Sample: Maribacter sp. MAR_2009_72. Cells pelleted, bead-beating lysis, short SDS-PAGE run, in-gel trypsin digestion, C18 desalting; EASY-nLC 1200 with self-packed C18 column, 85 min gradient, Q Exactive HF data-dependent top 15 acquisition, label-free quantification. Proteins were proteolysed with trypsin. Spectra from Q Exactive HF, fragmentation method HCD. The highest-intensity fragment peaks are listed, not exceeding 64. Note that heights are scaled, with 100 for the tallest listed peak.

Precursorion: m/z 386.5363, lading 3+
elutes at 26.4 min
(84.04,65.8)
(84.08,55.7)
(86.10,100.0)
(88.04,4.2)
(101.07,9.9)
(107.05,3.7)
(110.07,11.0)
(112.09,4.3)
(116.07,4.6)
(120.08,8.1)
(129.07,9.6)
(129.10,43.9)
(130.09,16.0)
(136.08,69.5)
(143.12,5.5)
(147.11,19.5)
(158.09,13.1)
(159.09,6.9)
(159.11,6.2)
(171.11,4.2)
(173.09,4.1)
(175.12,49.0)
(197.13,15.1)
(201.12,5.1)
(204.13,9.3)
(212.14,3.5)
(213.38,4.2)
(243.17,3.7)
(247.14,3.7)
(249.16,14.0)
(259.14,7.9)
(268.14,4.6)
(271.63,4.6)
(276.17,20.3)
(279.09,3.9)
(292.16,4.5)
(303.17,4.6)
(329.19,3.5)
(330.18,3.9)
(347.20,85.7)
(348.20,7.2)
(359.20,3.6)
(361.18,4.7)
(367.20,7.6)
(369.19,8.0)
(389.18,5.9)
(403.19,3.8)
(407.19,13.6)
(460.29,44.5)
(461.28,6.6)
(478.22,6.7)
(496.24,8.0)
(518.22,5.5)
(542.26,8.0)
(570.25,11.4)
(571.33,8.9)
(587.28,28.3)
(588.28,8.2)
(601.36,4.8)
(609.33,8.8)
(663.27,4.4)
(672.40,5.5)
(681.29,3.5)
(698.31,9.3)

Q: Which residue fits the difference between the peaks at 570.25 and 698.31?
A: Spacing 128.06 -> glutamine (Q), residue mass 128.06.

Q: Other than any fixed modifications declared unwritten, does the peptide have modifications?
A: Nope.

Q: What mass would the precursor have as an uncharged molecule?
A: 1156.587 Da, obtained as 3 × (m/z − 1.00728).

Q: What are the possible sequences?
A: KYDYQIATR
How sure: high

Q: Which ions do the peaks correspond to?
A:
84.04 → immonium Q-NH3
84.08 → immonium K-NH3
86.10 → immonium L/I
88.04 → immonium D
101.07 → immonium Q
112.09 → immonium R-NH3
136.08 → immonium Y
158.09 → y1-NH3
173.09 → AT internal
175.12 → y1
259.14 → y2-NH3
276.17 → y2
292.16 → b2
329.19 → y3-H2O
330.18 → y3-NH3
347.20 → y3
367.20 → y6-H2O++
407.19 → b3
460.29 → y4
542.26 → a4
570.25 → b4
681.29 → b5-NH3
698.31 → b5